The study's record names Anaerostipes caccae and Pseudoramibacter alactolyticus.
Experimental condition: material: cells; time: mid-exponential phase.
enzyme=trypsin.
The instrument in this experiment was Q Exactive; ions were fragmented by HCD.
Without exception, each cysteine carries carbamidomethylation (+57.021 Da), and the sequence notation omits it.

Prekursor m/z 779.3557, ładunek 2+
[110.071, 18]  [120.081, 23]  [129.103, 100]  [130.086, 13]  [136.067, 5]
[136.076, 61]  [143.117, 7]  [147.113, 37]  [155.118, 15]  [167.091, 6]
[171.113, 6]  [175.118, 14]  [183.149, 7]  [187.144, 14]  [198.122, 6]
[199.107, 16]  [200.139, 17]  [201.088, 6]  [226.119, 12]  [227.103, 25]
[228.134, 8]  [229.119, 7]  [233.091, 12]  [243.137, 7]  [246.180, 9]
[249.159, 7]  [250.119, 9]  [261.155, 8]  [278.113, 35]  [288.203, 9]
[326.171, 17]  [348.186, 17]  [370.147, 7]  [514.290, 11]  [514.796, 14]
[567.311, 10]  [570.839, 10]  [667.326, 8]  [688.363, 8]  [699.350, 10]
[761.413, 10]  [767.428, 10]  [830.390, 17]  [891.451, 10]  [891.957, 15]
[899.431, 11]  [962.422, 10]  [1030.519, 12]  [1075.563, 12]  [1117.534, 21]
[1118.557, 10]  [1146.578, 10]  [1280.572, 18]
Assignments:
147.113,y1 +K
348.186,y4 +GSG
699.350,y7 +DHV
830.390,y8 +M
1030.519,y10 +SL
1117.534,y11 +S
1280.572,y12 +Y
278.113,b2 +YN
129.103,y1-18
130.086,y1-17
250.119,a2
110.071,Imm-H
136.076,Imm-Y
Rank 1: YNYSSLMDHVGSGK (confidence 0.99)
Mods: none
Formula: C67H100N18O23S
Matched intensity: 46%
Backbone bonds with an ion: 7 of 13
Order not fixed by the main ion series: Y1-N2, S5-L6, D8-V10, G11-G13